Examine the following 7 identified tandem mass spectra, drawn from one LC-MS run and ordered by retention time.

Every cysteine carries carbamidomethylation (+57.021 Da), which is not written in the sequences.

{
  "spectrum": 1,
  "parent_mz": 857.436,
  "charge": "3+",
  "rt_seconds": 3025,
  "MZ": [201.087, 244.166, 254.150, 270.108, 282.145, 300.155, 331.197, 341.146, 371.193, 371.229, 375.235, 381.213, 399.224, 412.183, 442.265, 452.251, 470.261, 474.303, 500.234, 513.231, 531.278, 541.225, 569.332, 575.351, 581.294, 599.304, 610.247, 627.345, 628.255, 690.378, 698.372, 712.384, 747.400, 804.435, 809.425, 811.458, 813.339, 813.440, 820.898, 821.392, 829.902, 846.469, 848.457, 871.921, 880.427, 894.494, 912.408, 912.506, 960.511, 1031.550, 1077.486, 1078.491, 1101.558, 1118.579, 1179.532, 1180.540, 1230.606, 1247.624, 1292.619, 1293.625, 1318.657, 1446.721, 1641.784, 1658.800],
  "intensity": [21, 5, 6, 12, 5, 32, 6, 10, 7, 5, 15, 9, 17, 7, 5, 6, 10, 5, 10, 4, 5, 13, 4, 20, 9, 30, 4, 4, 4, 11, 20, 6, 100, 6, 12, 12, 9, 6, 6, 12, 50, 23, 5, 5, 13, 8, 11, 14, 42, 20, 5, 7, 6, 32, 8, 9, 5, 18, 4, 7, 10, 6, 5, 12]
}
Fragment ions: 375.235 y3 +TVR; 474.303 y4 +V; 575.351 y5 +T; 690.378 y6 +D; 747.400 y7 +G; 846.469 y8 +V; 960.511 y9 +N; 1031.550 y10 +A; 1118.579 y11 +S; 1247.624 y12 +E; 1318.657 y13 +A; 1446.721 y15 +GA; 1658.800 y17 +PN(deam); 829.902 y17^2; 880.427 y18^2 +T; 201.087 b2 +EA; 300.155 b3 +V; 399.224 b4 +V; 470.261 b5 +A; 599.304 b6 +E; 698.372 b7 +V; 811.458 b8 +L; 912.506 b9 +T; 1101.558 y11-NH3; 1230.606 y12-NH3; 1641.784 y17-NH3; 820.898 y17-H2O^2; 821.392 y17-NH3^2; 871.921 y18-NH3^2; 282.145 b3-H2O; 381.213 b4-H2O; 452.251 b5-H2O; 581.294 b6-H2O; 894.494 b9-H2O; 371.229 a4; 442.265 a5; 270.108 internal PN(deam)G; 341.146 internal PN(deam)GA; 412.183 internal PN(deam)GAA; 541.225 internal PN(deam)GAAE
Best match: EAVVAEVLTPN(deam)GAAESANVGDTVTVR - very likely, 90%
Mods: deamidation on N11
Chemical formula: C108H180N30O42
Calculated mass: 2569.2871 Da
Bonds covered: 20 of 25
Species: Cupriavidus necator
Order taken from the database: E1-A2, P10-N11, G12-A13, T24-R26

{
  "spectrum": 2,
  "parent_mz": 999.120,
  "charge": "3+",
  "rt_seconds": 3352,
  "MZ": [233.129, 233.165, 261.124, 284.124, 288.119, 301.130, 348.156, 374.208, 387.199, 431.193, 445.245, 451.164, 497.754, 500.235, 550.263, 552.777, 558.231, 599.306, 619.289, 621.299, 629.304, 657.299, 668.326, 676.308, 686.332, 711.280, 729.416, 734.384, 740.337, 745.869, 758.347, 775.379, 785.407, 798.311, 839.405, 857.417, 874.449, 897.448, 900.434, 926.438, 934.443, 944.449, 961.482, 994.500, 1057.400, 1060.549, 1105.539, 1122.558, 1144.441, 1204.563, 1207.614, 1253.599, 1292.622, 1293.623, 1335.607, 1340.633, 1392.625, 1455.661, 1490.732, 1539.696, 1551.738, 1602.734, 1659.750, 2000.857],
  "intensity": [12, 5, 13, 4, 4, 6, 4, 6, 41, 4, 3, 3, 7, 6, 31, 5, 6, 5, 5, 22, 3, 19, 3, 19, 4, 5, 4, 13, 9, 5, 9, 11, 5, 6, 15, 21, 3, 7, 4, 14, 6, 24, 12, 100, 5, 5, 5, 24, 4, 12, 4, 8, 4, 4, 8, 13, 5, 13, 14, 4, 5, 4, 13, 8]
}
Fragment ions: 387.199 y3 +PDR; 550.263 y4 +Y; 621.299 y5 +A; 734.384 y6 +L; 897.448 y7 +Y; 994.500 y8 +P; 497.754 y8^2; 1122.558 y9 +Q; 1253.599 y10 +M; 1340.633 y11 +S; 1455.661 y12 +D; 1602.734 y13 +F; 1659.750 y14 +G; 301.130 b2 +YH; 558.231 b5 +ADA; 657.299 b6 +V; 758.347 b7 +T; 857.417 b8 +V; 944.449 b9 +S; 1204.563 b11 +PY; 1335.607 b12 +M; 1392.625 b13 +G; 1539.696 b14 +F; 2000.857 b18; 1105.539 y9-NH3; 552.777 y9-H2O^2; 740.337 b7-H2O; 839.405 b8-H2O; 926.438 b9-H2O; 629.304 a6; 233.129 internal PY-CO; 261.124 internal PY; 348.156 internal SPY; 374.208 internal PYL; 445.245 internal PYLA; 451.164 internal MGFD; 711.280 internal PYMGFD
Best match: YHADAVTVSPYMGFDSMQPYLAYPDR picked at isotope +1 - near certain, 99%
Mods: none
Chemical formula: C136H192N32O41S2
Calculated mass: 2993.3364 Da
Bonds covered: 19 of 25
Species: Cupriavidus necator
Order taken from the database: Y1-H2, A3-A5, P10-Y11, P24-R26

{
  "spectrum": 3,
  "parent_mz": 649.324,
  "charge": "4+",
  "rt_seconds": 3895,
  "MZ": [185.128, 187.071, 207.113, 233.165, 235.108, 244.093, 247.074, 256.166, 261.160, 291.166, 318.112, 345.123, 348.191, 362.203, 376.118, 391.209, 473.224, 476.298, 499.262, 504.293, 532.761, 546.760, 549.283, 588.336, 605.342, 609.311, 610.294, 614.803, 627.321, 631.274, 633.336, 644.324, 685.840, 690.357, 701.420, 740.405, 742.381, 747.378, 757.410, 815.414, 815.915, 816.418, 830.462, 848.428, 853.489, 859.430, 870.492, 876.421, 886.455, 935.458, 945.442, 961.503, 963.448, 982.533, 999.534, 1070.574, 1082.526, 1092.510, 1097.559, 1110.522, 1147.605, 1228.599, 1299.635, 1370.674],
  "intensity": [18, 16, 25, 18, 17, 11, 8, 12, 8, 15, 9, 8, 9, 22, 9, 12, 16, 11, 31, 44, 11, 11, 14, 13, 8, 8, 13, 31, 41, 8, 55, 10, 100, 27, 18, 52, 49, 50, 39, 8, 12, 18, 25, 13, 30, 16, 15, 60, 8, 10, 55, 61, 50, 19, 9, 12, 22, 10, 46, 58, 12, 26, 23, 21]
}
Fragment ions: 291.166 y3 +GSK; 362.203 y4 +A; 499.262 y5 +H; 627.321 y6 +Q; 740.405 y7 +I; 853.489 y8 +L; 982.533 y9 +E; 1097.559 y10 +D; 549.283 y10^2; 1228.599 y11 +M; 614.803 y11^2; 1299.635 y12 +A; 1370.674 y13 +A; 685.840 y13^2; 742.381 y14^2 +I; 815.915 y15^2 +F; 859.430 y16^2 +S; 391.209 b3 +RFS; 504.293 b4 +L; 633.336 b5 +E; 690.357 b6 +G; 747.378 b7 +G; 876.421 b8 +E; 963.448 b9 +S; 1110.522 b10 +F; 609.311 y6-H2O; 610.294 y6-NH3; 945.442 b9-H2O; 473.224 b9-H2O^2; 1092.510 b10-H2O; 546.760 b10-H2O^2; 476.298 a4; 605.342 a5; 848.428 a8; 935.458 a9; 1082.526 a10; 185.128 internal IA; 187.071 internal EG; 207.113 internal FS-CO; 233.165 internal FI-CO; 235.108 internal FS; 244.093 internal EGG; 247.074 internal MD; 256.166 internal IAA; 261.160 internal FI; 318.112 internal AMD; 348.191 internal FSL; 376.118 internal MDE; 816.418 y15^2+i
Best match: RFSLEGGESFIAAMDELIQHAGSK picked at isotope +1 - near certain, 99%
Mods: none
Chemical formula: C113H177N31O37S
Calculated mass: 2592.2642 Da
Bonds covered: 19 of 23
Species: Cupriavidus necator
Order taken from the database: R1-S3, G22-K24

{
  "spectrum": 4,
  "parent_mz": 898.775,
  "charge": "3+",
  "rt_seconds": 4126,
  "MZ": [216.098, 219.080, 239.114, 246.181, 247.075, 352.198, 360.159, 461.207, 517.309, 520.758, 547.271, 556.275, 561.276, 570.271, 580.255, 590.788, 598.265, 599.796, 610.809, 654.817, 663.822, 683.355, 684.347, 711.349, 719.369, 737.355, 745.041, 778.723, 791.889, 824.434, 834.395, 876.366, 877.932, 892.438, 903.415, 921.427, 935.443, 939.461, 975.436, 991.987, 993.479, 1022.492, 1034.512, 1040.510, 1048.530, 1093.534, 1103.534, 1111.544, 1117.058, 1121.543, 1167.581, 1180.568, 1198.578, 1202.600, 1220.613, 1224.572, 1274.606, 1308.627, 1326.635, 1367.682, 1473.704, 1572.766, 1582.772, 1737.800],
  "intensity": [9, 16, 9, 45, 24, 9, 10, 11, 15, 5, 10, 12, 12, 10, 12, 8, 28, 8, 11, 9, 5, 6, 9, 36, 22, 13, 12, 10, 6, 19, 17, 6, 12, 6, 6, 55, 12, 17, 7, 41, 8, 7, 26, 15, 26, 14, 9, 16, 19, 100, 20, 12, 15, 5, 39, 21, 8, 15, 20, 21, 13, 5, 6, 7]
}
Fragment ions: 246.181 y2 +VK; 517.309 y4 +RD; 719.369 y6 +SD; 834.395 y7 +D; 921.427 y8 +S; 1034.512 y9 +L; 1121.543 y10 +S; 561.276 y10^2; 1220.613 y11 +V; 610.809 y11^2; 1367.682 y12 +F; 684.347 y12^2; 1582.772 y14 +SQ; 791.889 y14^2; 877.932 y16^2 +TA; 935.443 y17^2 +D; 991.987 y18^2 +L; 1048.530 y19^2 +I; 1117.058 y20^2 +H; 1167.581 y21^2 +T; 778.723 y21^3; 247.075 b2 +DM; 360.159 b3 +I; 461.207 b4 +T; 598.265 b5 +H; 711.349 b6 +I; 824.434 b7 +L; 939.461 b8 +D; 1040.510 b9 +T; 520.758 b9^2; 1111.544 b10 +A; 556.275 b10^2; 1198.578 b11 +S; 599.796 b11^2; 1326.635 b12 +Q; 663.822 b12^2; 1473.704 b13 +F; 737.355 b13^2; 1572.766 b14 +V; 1224.572 b22^2; 903.415 y8-H2O; 1103.534 y10-H2O; 1202.600 y11-H2O; 580.255 b5-H2O; 1022.492 b9-H2O; 1093.534 b10-H2O; 547.271 b10-H2O^2; 1180.568 b11-H2O; 590.788 b11-H2O^2; 1308.627 b12-H2O; 654.817 b12-H2O^2; 219.080 a2; 570.271 a5; 683.355 a6; 892.438 p-H2O^3; 216.098 internal SQ; 239.114 internal TH; 352.198 internal ITH
Best match: DMITHILDTASQFVSLSDSDRDVK picked at isotope +1 - near certain, 99%
Mods: none
Chemical formula: C114H185N31O42S
Calculated mass: 2692.3014 Da
Bonds covered: 19 of 23
Species: Cupriavidus necator
Order taken from the database: D1-M2, S19-D20, R21-D22, V23-K24

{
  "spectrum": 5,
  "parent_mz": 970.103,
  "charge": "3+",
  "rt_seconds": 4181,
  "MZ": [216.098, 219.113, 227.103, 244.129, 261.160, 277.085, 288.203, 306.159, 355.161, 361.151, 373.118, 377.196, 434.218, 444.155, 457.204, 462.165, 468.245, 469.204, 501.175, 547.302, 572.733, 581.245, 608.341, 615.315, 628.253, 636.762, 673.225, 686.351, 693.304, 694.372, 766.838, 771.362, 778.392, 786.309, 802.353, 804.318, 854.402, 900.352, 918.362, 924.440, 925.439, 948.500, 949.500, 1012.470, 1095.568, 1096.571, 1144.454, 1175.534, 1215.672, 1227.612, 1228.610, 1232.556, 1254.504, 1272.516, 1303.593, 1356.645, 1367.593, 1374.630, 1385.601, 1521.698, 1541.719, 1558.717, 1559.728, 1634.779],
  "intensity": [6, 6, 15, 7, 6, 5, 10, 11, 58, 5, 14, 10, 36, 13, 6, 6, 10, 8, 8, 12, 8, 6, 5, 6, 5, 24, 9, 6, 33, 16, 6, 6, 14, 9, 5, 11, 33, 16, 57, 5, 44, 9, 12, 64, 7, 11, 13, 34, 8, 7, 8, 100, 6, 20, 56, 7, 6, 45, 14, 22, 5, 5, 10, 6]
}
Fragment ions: 306.159 y2 +MR; 377.196 y3 +A; 434.218 y4 +G; 547.302 y5 +L; 694.372 y6 +F; 854.402 y7 +C; 925.439 y8 +A; 1012.470 y9 +S; 1175.534 y10 +Y; 1232.556 y11 +G; 1303.593 y12 +A; 1374.630 y13 +A; 1521.698 y14 +F; 1634.779 y15 +L; 277.085 b2 +EM(ox); 462.165 b5 +GGA; 804.318 b9; 918.362 b10 +N; 1144.454 b12 +PE; 1272.516 b13 +Q; 1385.601 b14 +L; 373.118 b4-H2O; 444.155 b5-H2O; 501.175 b6-H2O; 673.225 b8-H2O; 786.309 b9-H2O; 900.352 b10-H2O; 1254.504 b13-H2O; 1367.593 b14-H2O; 219.113 internal FA; 227.103 internal PE; 261.160 internal LF; 355.161 internal PEQ; 468.245 internal PEQL; 469.204 internal NPEQ; 615.315 internal PEQLF; 686.351 internal PEQLFA
Best match: EM(ox)GGAGN(deam)GLNPEQLFAAGYSACFLGAMR picked at isotope +2 - very likely, 90%
Mods: oxidation on M2 and deamidation on N7
Chemical formula: C124H188N34O41S3
Calculated mass: 2905.2833 Da
Bonds covered: 19 of 27
Species: Cupriavidus necator
Order taken from the database: E1-M2, G3-A5, G6-L9, P11-E12, M27-R28

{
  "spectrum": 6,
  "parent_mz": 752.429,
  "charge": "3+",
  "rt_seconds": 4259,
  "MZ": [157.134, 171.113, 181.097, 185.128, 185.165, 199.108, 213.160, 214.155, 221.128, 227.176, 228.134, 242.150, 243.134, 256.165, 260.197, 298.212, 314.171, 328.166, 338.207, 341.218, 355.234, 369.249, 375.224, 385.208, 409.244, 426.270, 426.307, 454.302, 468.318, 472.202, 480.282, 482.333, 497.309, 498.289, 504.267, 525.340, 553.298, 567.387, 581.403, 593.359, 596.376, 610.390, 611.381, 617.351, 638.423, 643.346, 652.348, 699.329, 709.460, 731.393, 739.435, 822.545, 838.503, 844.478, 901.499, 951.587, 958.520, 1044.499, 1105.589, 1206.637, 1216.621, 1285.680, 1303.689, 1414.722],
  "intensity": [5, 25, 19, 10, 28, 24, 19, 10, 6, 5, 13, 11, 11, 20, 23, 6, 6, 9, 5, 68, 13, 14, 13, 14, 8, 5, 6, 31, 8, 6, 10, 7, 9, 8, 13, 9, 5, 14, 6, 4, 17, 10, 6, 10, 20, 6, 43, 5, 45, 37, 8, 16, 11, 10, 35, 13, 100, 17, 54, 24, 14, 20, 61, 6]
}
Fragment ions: 260.197 y2 +IK; 375.224 y3 +D; 504.267 y4 +E; 617.351 y5 +L; 731.393 y6 +N; 844.478 y7 +I; 901.499 y8 +G; 958.520 y9 +G; 1105.589 y10 +F; 553.298 y10^2; 1206.637 y11 +T; 1303.689 y12 +P; 652.348 y12^2; 213.160 b2 +LV; 341.218 b3 +Q; 454.302 b4 +I; 567.387 b5 +I; 638.423 b6 +A; 709.460 b7 +A; 822.545 b8 +L; 951.587 b9 +E; 1285.680 y12-H2O; 643.346 y12-H2O^2; 1414.722 y13-H2O; 185.165 a2; 426.307 a4; 157.134 internal IA-CO; 171.113 internal GI; 181.097 internal PT-H2O; 185.128 internal IA; 199.108 internal PT; 214.155 internal QI-CO; 227.176 internal II; 228.134 internal VQ; 242.150 internal QI; 243.134 internal LE; 256.165 internal IAA; 298.212 internal IIA; 314.171 internal ALE; 355.234 internal QII; 369.249 internal IIAA; 385.208 internal AALE; 426.270 internal QIIA; 472.202 internal NLED
Best match: LVQIIAALEPTFGGINLEDIK picked at isotope +1 - near certain, 99%
Mods: none
Chemical formula: C104H172N24O31
Calculated mass: 2253.2620 Da
Bonds covered: 18 of 20
Species: Cupriavidus necator
Order taken from the database: L1-V2, I20-K21

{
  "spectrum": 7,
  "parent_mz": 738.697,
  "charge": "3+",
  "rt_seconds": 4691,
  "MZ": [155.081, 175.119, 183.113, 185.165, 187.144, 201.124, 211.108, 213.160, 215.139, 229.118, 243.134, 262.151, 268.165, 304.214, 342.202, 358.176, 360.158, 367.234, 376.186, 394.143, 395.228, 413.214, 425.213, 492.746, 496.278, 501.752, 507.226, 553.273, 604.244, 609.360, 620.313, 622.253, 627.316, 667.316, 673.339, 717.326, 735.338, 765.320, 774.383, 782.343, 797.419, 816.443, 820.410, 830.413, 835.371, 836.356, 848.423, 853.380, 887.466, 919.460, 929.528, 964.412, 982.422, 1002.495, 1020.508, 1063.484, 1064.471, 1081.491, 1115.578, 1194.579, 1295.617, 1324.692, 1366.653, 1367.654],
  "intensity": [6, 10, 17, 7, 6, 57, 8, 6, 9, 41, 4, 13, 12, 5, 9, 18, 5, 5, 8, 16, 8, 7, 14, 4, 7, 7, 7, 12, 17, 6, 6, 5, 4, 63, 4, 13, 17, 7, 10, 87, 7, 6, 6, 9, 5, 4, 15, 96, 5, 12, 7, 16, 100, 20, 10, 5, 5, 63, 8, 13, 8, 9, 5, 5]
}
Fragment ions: 175.119 y1 +R; 262.151 y2 +S; 425.213 y3 +Y; 553.273 y4 +Q; 667.316 y5 +N; 782.343 y6 +N(deam); 853.380 y7 +A; 982.422 y8 +E; 1081.491 y9 +V; 1194.579 y10 +L; 1295.617 y11 +T; 1366.653 y12 +A; 229.118 b2 +EV; 376.186 b3 +F; 507.226 b4 +M; 622.253 b5 +D; 735.338 b6 +L; 848.423 b7 +L; 919.460 b8 +A; 1020.508 b9 +T; 765.320 y6-NH3; 835.371 y7-H2O; 836.356 y7-NH3; 964.412 y8-H2O; 1063.484 y9-H2O; 1064.471 y9-NH3; 211.108 b2-H2O; 358.176 b3-H2O; 604.244 b5-H2O; 717.326 b6-H2O; 830.413 b7-H2O; 1002.495 b9-H2O; 1115.578 b10-H2O; 201.124 a2; 185.165 internal LV-CO; 187.144 internal TL-CO; 213.160 internal LV; 215.139 internal TL; 342.202 internal DLL; 360.158 internal MDL; 394.143 internal FMD; 1367.654 y12+i
Best match: EVFMDLLATLVEAN(deam)NQYSR - near certain, 98%
Mods: deamidation on N14
Chemical formula: C97H152N24O33S
Calculated mass: 2213.0674 Da
Bonds covered: 17 of 18
Order taken from the database: E1-V2

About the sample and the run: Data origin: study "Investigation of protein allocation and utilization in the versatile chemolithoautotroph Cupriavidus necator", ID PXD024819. Material from Cupriavidus necator H16 was analysed. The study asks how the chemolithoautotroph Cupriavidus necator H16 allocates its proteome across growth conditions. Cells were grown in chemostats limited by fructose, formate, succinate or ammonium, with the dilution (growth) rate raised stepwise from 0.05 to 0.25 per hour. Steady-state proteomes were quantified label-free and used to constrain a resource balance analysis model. The protease used was trypsin. The measurements used Q Exactive HF as the mass spectrometer and HCD for fragmentation.